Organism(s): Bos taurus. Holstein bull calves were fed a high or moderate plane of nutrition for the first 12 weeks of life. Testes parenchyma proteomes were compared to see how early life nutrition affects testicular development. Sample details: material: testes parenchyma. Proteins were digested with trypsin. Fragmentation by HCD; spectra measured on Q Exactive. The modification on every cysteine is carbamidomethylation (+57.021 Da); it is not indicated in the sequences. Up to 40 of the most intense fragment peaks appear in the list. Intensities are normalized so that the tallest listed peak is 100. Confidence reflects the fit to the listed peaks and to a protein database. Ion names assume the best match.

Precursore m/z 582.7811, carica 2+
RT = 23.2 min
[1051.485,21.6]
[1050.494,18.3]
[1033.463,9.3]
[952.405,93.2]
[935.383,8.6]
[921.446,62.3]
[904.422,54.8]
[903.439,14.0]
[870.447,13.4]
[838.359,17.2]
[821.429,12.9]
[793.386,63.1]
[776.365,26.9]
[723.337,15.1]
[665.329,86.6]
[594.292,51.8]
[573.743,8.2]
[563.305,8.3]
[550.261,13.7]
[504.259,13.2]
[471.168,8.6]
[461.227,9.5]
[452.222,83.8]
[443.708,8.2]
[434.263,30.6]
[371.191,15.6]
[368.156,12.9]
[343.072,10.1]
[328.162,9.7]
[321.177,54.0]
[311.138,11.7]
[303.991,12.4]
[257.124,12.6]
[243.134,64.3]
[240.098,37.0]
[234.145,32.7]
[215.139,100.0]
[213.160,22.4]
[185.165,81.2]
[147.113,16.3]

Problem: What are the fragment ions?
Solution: 147.113 -> y1; 234.145 -> y2; 563.305 -> y5; 723.337 -> y6; 838.359 -> y7; 952.405 -> y8; 1051.485 -> y9; 213.160 -> b2; 935.383 -> y8-NH3; 1033.463 -> y9-H2O; 185.165 -> a2

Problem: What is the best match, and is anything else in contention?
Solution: LVNDCTEVSK (secure)

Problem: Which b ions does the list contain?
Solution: b2.

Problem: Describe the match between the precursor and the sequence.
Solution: Computed m/z 582.7819, giving -1.4 ppm error.

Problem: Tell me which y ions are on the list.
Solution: y1, y2, y5, y6, y7, y8 and y9.

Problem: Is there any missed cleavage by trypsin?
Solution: No site was missed.